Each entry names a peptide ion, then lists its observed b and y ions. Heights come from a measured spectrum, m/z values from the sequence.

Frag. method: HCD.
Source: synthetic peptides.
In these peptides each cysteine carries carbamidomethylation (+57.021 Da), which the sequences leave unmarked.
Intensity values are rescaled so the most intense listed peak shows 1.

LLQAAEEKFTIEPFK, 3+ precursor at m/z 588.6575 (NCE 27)
```
147.113,0.04 y1
227.175,0.29 b2
294.181,0.01 y2
355.234,0.08 b3
391.234,0.18 y3
426.271,0.02 b4
505.289,0.02 y8++
520.277,0.05 y4
569.811,0.05 y9++
633.361,0.04 y5
634.332,0.03 y10++
669.851,0.18 y11++
705.369,0.50 y12++
734.408,0.06 y6
769.398,1.00 y13++
825.940,0.28 y14++
881.477,0.06 y7
1009.572,0.02 y8
1138.614,0.02 y9
1267.657,0.01 y10
1338.694,0.02 y11
```

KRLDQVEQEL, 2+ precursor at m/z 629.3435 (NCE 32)
```
132.102,0.25 y1
261.145,0.08 y2
285.203,0.05 b2
321.190,0.06 b5++
370.724,0.09 b6++
389.203,0.06 y3
435.246,0.20 b7++
499.275,0.32 b8++
513.314,0.39 b4
518.246,0.02 y4
563.796,0.28 b9++
641.373,0.41 b5
740.441,0.52 b6
745.373,0.02 y6
869.484,1.00 b7
997.543,0.45 b8
1126.585,0.19 b9
1129.585,0.03 y9
```

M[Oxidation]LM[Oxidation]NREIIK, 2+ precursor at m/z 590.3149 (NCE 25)
```
147.113,1.00 y1
260.197,0.66 y2
261.127,0.08 b2
373.281,0.22 y3
404.178,0.27 b6++
408.162,0.03 b3
460.255,0.05 y7++
460.720,0.63 b7++
502.324,0.04 y4
517.262,0.20 b8++
658.425,0.02 y5
678.306,0.04 b5
772.468,0.09 y6
807.349,0.28 b6
919.503,0.11 y7
920.433,0.85 b7
1033.517,0.88 b8
```

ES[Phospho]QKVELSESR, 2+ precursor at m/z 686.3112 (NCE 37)
```
175.119,0.14 y1
262.151,0.33 y2
391.194,0.06 y3
474.261,0.05 y8++
478.226,0.27 y4
591.310,0.35 y5
720.352,1.00 y6
819.421,0.97 y7
947.516,0.23 y8
```

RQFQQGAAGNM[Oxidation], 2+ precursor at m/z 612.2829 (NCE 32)
```
166.053,0.83 y1
280.096,0.38 y2
285.167,0.12 b2
337.118,0.23 y3
344.680,0.04 b5++
373.191,0.24 b6++
408.155,0.22 y4
408.709,0.15 b7++
432.235,0.16 b3
444.228,0.06 b8++
479.192,0.04 y5
536.213,0.05 y6
560.294,0.44 b4
664.272,0.03 y7
688.353,0.45 b5
745.374,0.39 b6
816.411,1.00 b7
887.448,0.85 b8
944.470,0.55 b9
1058.513,0.50 b10
```

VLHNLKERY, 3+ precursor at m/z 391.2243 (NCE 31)
```
182.081,0.01 y1
213.160,0.03 b2
338.182,0.07 y2
350.219,0.03 b3
354.706,0.01 y5++
411.727,0.10 y6++
464.262,0.02 b4
467.225,0.14 y3
480.257,1.00 y7++
495.796,0.02 b8++
536.799,0.30 y8++
595.320,0.12 y4
708.404,0.15 y5
822.447,0.36 y6
```